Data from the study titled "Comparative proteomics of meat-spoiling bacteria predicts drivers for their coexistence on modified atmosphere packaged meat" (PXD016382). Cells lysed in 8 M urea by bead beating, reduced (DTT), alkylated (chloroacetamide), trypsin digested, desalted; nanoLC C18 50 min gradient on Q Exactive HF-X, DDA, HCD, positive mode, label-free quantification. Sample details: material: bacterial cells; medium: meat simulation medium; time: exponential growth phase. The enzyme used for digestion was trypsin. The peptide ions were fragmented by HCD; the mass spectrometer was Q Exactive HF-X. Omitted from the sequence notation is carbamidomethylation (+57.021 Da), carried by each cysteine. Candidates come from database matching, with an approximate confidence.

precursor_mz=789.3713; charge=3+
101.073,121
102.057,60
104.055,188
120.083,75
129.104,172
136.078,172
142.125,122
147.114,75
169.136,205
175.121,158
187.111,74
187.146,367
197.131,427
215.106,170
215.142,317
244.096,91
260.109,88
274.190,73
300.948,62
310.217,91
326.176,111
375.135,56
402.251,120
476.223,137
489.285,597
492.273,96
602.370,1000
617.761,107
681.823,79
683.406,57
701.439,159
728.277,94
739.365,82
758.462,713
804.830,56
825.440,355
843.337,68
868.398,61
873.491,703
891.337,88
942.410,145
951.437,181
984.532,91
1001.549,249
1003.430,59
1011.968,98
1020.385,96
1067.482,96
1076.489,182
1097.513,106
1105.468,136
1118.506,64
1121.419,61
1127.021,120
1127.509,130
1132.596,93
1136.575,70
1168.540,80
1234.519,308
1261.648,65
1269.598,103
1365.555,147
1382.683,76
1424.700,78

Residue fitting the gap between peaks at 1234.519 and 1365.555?
The gap comes to 131.036. The residue that fits is methionine (M), residue mass 131.040.

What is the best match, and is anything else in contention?
LTESCDHVYEMQDGVLSQVR, 99%

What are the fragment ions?
602.37 [y5+], 758.46 [y7+], 873.49 [y8+], 489.29 [y4+], 197.13 [b2-H2O+], 187.15 [a2+], 215.14 [b2+], 1234.52 [b10+], 1001.55 [y9+], 104.06 [immonium M], 1076.49 [y18++], 136.08 [immonium Y], 701.44 [y6+], 175.12 [y1+], 1365.56 [b11+], 942.41 [b8+], 1105.47 [b9+], 101.07 [immonium Q], 402.25 [y3+], 1127.02 [y19++], 326.18 [b3-H2O+], 617.76 [b10++], 1011.97 [y17++], 1067.48 [y18-H2O++], 492.27 [y9-H2O++], 1132.60 [y10+], 984.53 [y9-NH3+], 244.10 [internal QD], 260.11 [internal MQ], 1424.70 [y12+], 274.19 [y2+], 843.34 [b7+], 1261.65 [y11+], 1118.51 [y19-NH3++], 102.06 [immonium E], 804.83 [b13++], 375.14 [internal MQD]